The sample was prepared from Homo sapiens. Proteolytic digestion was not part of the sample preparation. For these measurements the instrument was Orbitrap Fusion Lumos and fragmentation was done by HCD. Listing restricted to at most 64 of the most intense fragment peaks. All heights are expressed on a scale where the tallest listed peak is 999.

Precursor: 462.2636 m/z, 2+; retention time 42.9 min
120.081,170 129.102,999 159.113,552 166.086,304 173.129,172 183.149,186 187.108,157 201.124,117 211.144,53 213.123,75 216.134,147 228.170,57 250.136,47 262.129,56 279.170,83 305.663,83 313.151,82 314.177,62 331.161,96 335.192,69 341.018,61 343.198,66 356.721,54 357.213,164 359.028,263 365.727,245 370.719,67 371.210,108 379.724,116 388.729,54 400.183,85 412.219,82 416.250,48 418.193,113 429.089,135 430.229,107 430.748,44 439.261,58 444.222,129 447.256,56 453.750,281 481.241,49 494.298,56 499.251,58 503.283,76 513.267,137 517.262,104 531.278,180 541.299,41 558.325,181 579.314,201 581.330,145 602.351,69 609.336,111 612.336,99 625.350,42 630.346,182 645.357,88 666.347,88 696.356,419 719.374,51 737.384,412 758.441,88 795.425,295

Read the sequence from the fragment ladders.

The precursor ion (m/z 462.2636, charge 2+) has a neutral mass of 922.513 Da.

y ladder, starting at 19.018 for water plus a proton, read from the C-terminus:
y1 166.086: +147.068 = F
y2 279.170: +113.084 = L/I
y4 494.298: +215.128 = a gap that fits K + S (order open)
y5 581.330: +87.032 = S
y6 696.356: +115.026 = D
y7 795.425: +99.069 = V
What remains between the final y ion and the whole peptide (MH+)? 128.09 = K

Here is the b series, read from the N-terminus and starting from a proton (1.007):
b2 228.170: +227.163 = a gap that fits K + V (order open)
b3 343.198: +115.028 = D
b4 430.229: +87.031 = S
b5 558.325: +128.096 = K
b6 645.357: +87.032 = S
b7 758.441: +113.084 = L/I
Step from the final b ion to the whole peptide (MH+ - H2O): 147.07 = F

The match is KVDSKSLF (calculated mass 922.512 Da). Telling L from I takes more than these masses.

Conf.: secure
Peaks accounted for: {"166.086": "y1", "279.170": "y2", "494.298": "y4", "581.330": "y5", "696.356": "y6", "795.425": "y7", "228.170": "b2", "343.198": "b3", "430.229": "b4", "558.325": "b5", "645.357": "b6", "758.441": "b7", "379.724": "b7(2+)", "211.144": "b2-17", "412.219": "b4-18", "541.299": "b5-17", "314.177": "b6-18(2+)", "370.719": "b7-18(2+)", "371.210": "b7-17(2+)", "453.750": "precursor-17(2+)", "313.151": "int DSK-18", "331.161": "int DSK", "416.250": "int SKSL", "418.193": "int DSKS", "120.081": "immonium F"}